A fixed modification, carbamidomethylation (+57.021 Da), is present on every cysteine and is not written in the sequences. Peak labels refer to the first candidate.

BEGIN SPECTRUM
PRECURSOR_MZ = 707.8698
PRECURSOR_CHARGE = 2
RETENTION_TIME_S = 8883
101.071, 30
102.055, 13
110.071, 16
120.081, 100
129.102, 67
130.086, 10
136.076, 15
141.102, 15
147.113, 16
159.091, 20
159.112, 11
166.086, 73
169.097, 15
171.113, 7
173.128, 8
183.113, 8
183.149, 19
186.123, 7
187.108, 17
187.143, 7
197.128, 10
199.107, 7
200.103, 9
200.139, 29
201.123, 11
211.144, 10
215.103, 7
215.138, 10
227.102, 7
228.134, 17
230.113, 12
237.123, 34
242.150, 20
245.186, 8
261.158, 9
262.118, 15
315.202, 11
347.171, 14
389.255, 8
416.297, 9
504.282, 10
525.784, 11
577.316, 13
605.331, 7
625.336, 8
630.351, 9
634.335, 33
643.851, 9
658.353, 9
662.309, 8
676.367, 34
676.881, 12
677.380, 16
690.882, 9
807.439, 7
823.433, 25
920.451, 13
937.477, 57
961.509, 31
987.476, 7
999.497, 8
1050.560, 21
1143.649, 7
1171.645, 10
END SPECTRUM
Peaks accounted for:
imm. F 120.081
y1 166.086
b8 937.477
y2 237.123
b6 676.367
imm. Q 101.071
b7 823.433
b9 1050.560
y3-H2O 347.171
b8-NH3 920.451
b9 2+ 525.784
b4 504.282
b6-H2O 658.353
b3 389.255
b11 2+ 625.336
b5 605.331
Best match: KFLDTAFNLQAF (almost certain)
Precursor error: -3.0 ppm; Matched intensity: 41%; Source protein: 2-oxoglutarate dehydrogenase-like, mitochondrial (OGDHL, Q9ULD0); Location: 994-1005; Cleavage: one end was not made by the enzyme

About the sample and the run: Organism: Homo sapiens. Sample conditions: material: brain; extract: sarkosyl-insoluble fraction; method: label-free LC-MS/MS, Q Exactive Plus. Enzyme: trypsin. The fragments were produced by HCD.